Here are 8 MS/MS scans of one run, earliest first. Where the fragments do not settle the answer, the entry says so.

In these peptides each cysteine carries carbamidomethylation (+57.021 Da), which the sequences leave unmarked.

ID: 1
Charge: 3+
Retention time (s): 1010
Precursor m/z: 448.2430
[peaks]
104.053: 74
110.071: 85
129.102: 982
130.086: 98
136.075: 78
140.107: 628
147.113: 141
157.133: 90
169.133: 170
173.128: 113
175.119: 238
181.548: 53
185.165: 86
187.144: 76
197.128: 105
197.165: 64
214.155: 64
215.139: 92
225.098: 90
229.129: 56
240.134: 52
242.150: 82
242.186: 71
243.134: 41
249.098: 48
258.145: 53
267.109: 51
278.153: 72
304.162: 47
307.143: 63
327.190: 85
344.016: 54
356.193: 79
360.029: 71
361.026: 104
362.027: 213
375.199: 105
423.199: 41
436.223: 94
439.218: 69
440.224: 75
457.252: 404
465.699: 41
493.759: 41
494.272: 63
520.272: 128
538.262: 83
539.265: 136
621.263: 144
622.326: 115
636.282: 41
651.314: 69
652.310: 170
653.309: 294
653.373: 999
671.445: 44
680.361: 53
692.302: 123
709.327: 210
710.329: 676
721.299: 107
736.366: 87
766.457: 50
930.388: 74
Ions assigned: 147.11: y1+ | 278.15: y2+ | 436.22: y4+ | 622.33: y6+ | 736.37: y7+ | 493.76: y9++ | 494.27: b4+ | 129.10: y1-H2O+ | 130.09: y1-NH3+ | 104.05: imm M | 110.07: imm H
Hits:
#1 VKEHINSVSAMK, 90%
Probably co-isolated: ARDYDAMGSQTK [z=3] - 520.27: y5+ | 621.26: b5+ | 651.31: y6+ | 692.30: b6+

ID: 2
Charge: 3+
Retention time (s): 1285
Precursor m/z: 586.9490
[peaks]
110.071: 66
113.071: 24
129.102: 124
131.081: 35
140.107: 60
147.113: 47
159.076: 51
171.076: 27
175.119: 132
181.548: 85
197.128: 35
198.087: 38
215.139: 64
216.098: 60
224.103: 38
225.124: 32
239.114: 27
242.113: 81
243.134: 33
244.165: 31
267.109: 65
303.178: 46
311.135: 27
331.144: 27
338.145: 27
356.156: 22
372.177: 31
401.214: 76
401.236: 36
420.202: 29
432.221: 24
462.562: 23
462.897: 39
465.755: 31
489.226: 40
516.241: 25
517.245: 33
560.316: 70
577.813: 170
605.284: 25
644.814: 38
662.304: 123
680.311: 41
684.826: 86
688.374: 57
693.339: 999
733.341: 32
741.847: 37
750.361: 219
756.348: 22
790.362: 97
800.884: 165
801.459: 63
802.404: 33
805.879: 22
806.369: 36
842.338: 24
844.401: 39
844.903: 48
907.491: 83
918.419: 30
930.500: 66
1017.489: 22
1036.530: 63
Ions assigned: 175.12: y1+ | 420.20: y3+ | 605.28: y5+ | 662.30: y6+ | 733.34: y7+ | 790.36: y8+ | 918.42: y9+ | 1017.49: y10+ | 644.81: y12++ | 693.34: y13++ | 750.36: y14++ | 800.88: y15++ | 844.40: y16++ | 159.08: b2+ | 684.83: y13-NH3++ | 741.85: y14-NH3++ | 242.11: b3-H2O+ | 356.16: b4-H2O+ | 131.08: a2+ | 198.09: int TN-H2O | 216.10: int TN | 844.90: y16++ iso1
Hits:
#1 ASTNPDRVQGAGGQNMR, 99%
Probably co-isolated: ELELQKEQR [z=2] - 243.13: b2+ | 303.18: y2+ | 372.18: b3+ | 432.22: y3+ | 560.32: y4+ | 688.37: y5+ | 801.46: y6+ | 930.50: y7+

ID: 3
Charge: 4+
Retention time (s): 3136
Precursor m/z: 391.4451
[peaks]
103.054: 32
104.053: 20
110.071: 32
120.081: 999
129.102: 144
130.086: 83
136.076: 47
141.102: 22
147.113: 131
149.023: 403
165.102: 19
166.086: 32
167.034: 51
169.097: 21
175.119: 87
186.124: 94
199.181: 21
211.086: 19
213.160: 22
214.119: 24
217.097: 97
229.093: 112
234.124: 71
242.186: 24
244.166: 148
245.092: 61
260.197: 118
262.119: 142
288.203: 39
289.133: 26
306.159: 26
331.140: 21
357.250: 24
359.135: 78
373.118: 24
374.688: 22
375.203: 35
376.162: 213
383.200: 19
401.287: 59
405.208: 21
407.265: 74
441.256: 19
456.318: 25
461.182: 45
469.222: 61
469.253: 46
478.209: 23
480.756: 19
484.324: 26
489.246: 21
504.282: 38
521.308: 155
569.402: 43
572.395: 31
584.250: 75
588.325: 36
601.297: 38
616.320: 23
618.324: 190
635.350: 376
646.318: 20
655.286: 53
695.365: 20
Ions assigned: 175.12: y1+ | 306.16: y2+ | 469.22: y3+ | 584.25: y4+ | 655.29: y5+ | 695.37: b6+ | 405.21: b7++ | 289.13: y2-NH3+ | 104.05: imm M | 110.07: imm H | 136.08: imm Y
Hits:
#1 KHIMGQNVADYMR, 90%

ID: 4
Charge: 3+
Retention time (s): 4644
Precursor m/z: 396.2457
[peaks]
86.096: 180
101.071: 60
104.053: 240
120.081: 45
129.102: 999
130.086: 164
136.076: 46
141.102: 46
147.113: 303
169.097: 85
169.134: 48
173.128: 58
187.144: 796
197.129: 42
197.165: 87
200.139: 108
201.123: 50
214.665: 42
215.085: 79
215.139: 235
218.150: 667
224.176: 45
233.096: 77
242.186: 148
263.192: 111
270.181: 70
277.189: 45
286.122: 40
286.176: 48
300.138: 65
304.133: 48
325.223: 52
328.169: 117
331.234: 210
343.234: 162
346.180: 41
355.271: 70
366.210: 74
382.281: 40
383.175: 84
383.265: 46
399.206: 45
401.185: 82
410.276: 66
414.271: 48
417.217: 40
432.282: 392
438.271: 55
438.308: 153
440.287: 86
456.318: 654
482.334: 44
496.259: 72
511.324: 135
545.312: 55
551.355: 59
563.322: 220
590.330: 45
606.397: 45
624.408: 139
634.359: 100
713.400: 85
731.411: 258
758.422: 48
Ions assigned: 147.11: y1+ | 218.15: y2+ | 331.23: y3+ | 432.28: y4+ | 563.32: y5+ | 634.36: y6+ | 731.41: y7+ | 366.21: y7++ | 215.14: b2+ | 343.23: b3+ | 456.32: b4+ | 277.19: b5++ | 624.41: b6+ | 129.10: y1-H2O+ | 130.09: y1-NH3+ | 200.14: y2-H2O+ | 201.12: y2-NH3+ | 414.27: y4-H2O+ | 545.31: y5-H2O+ | 713.40: y7-H2O+ | 197.13: b2-H2O+ | 325.22: b3-H2O+ | 438.31: b4-H2O+ | 606.40: b6-H2O+ | 187.14: a2+ | 141.10: int PA-CO | 169.10: int PA | 215.09: int MT-H2O | 233.10: int MT | 242.19: int LK | 286.12: int AMT-H2O | 286.18: int TIA | 300.14: int PAM | 304.13: int AMT | 328.17: int MTI-H2O | 346.18: int MTI | 355.27: int LKI | 401.19: int PAMT | 410.28: int KIPA | 417.22: int AMTI | 86.10: imm L/I | 104.05: imm M
Hits:
#1 TLKIPAMTIAK, 99%

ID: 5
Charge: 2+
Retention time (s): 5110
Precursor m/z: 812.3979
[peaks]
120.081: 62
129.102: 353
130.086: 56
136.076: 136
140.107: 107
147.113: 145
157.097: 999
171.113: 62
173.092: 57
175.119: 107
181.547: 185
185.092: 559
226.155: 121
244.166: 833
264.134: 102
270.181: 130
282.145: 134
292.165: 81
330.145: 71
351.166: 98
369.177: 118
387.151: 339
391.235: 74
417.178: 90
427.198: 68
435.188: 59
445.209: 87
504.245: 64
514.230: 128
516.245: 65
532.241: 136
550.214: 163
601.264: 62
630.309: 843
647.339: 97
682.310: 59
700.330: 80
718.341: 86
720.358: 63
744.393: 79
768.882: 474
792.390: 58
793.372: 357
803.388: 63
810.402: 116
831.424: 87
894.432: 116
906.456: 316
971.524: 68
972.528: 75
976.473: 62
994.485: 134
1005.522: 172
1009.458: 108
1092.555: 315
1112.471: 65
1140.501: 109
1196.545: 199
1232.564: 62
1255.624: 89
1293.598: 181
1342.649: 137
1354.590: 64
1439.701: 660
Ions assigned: 147.11: y1+ | 244.17: y2+ | 630.31: y6+ | 793.37: y7+ | 906.46: y8+ | 1005.52: y9+ | 1092.56: y10+ | 1255.62: y11+ | 1342.65: y12+ | 1439.70: y13+ | 720.36: y13++ | 768.88: y14++ | 185.09: b2+ | 282.15: b3+ | 369.18: b4+ | 532.24: b5+ | 718.34: b7+ | 831.42: b8+ | 994.49: b9+ | 129.10: y1-H2O+ | 130.09: y1-NH3+ | 226.16: y2-H2O+ | 264.13: b3-H2O+ | 351.17: b4-H2O+ | 514.23: b5-H2O+ | 601.26: b6-H2O+ | 700.33: b7-H2O+ | 976.47: b9-H2O+ | 157.10: a2+ | 504.25: a5+ | 803.39: precursor-H2O++ | 387.15: int PSSD | 435.19: int PSYS | 445.21: int PPSY | 647.34: int PSYSVL | 136.08: imm Y
Hits:
#1 SPPSYSVLYPSSDPK, 99%

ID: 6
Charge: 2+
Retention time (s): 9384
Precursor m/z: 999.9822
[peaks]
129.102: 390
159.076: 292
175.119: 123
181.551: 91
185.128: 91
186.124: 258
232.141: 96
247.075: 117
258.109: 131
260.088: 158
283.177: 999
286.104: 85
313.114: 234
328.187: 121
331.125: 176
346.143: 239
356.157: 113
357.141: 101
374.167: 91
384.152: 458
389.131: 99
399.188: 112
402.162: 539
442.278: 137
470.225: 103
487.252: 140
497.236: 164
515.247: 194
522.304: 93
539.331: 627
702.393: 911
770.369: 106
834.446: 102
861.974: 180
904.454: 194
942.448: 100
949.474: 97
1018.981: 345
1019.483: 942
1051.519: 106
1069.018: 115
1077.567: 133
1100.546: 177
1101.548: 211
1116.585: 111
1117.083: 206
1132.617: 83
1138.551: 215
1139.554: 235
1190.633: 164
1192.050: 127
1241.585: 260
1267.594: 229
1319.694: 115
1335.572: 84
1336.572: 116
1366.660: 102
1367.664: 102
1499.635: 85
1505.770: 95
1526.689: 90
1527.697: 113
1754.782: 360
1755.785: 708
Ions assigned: 175.12: y1+ | 834.45: y7+ | 949.47: y8+ | 1077.57: y9+ | 1319.69: y11+ | 1505.77: y12+ | 260.09: b3+
Hits:
#1 DGSYAWEIKDFLVGQDR, 65%
#2 DGSAYWEIKDFLVGQDR, 20%
The order of two neighbouring residues is in doubt.
Probably co-isolated: SGDAAIVDMVPGKPMCVESFSDYPPLGR [z=3] - 232.14: y2+ | 331.13: b4+ | 402.16: b5+ | 442.28: y4+ | 515.25: b6+ | 539.33: y5+ | 702.39: y6+ | 904.45: y8+ | 1051.52: y9+ | 1138.55: y10+ | 1267.59: y11+ | 1366.66: y12+ | 1526.69: y13+ | 1754.78: y15+

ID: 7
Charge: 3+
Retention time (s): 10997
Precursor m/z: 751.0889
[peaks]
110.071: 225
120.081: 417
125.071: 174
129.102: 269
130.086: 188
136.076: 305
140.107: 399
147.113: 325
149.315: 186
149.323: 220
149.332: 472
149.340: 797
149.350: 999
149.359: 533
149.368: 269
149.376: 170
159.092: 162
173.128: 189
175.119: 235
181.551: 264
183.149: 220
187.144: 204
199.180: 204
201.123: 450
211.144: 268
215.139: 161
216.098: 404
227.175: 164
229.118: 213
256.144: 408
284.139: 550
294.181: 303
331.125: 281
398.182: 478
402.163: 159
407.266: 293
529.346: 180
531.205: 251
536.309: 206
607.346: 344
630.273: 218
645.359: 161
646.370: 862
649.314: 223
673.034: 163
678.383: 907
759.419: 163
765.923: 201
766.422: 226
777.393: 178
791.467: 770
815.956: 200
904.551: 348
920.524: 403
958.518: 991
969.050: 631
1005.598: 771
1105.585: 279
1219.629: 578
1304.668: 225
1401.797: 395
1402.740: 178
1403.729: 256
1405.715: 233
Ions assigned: 147.11: y1+ | 294.18: y2+ | 407.27: y3+ | 536.31: y4+ | 1304.67: y11+ | 1403.73: y12+ | 920.52: y16++ | 969.05: y17++ | 646.37: y17+++ | 201.12: b2+ | 129.10: y1-H2O+ | 130.09: y1-NH3+ | 173.13: a2+ | 110.07: imm H | 120.08: imm F
Hits:
#1 ISNPPILLVCSLHASLEIFK, 90%
Probably co-isolated: SQDAEVGDGTTSVTLLAAEFLK [z=3] - 216.10: b2+ | 331.13: b3+ | 402.16: b4+ | 531.21: b5+ | 607.35: y5+ | 630.27: b6+ | 678.38: y6+ | 791.47: y7+ | 904.55: y8+ | 1005.60: y9+

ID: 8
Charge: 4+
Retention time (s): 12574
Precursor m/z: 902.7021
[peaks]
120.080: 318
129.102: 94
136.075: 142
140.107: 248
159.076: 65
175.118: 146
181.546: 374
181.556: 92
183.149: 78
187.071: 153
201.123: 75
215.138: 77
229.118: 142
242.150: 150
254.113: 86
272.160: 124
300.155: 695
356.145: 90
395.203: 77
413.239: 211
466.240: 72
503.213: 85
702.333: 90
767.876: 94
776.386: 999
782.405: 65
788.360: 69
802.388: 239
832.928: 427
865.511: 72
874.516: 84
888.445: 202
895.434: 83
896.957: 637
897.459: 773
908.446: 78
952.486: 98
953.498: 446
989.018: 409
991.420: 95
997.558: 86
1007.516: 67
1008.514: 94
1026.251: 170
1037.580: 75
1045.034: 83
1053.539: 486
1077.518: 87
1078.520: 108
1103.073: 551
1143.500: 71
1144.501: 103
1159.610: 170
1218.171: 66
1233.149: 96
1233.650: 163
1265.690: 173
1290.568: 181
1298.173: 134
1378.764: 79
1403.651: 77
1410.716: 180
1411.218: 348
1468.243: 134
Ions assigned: 175.12: y1+ | 776.39: y12++ | 832.93: y13++ | 896.96: y14++ | 953.50: y15++ | 989.02: y16++ | 1053.54: y17++ | 1103.07: y18++ | 1159.61: y19++ | 1233.15: y20++ | 1410.72: y23++ | 187.07: b2+ | 300.16: b3+ | 413.24: b4+ | 788.36: b7+ | 1143.50: b10+ | 1290.57: b11+ | 1403.65: b12+ | 767.88: y12-NH3++ | 888.45: y14-NH3++ | 1045.03: y17-NH3++ | 159.08: a2+ | 272.16: a3+ | 201.12: int VE-CO | 215.14: int IT | 229.12: int VE | 242.15: int LQ | 356.15: int PEE | 503.21: int PEEF | 120.08: imm F | 136.08: imm Y | 897.46: y14++ iso1 | 1233.65: y20++ iso1 | 1411.22: y23++ iso1
Hits:
#1 DAIITCNPEEFIVEALQLPNFQQSVQEYRR, 90%

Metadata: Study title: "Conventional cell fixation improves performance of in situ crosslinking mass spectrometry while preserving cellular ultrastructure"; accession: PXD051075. The study covers Escherichia coli and Homo sapiens. The study tests whether pre-fixing cells with 4% formaldehyde, optionally followed by Triton X-100 permeabilization, preserves cell structure and improves in situ protein labeling and crosslinking for crosslinking mass spectrometry. These runs are monovalent NHS-ester labeling experiments in A549 lung carcinoma cells, comparing live cells with formaldehyde-fixed and fixed plus permeabilized cells, to measure the percent of the proteome labeled. Sample conditions: strain: A549; material: cells; treatment: no fixation; dose: 1 mM labeling reagent; time: 30 min labeling; medium: Ham's F-12K with 10% FBS. Proteolysis was carried out with trypsin. Fragmentation was carried out by HCD, with Orbitrap Eclipse as the instrument.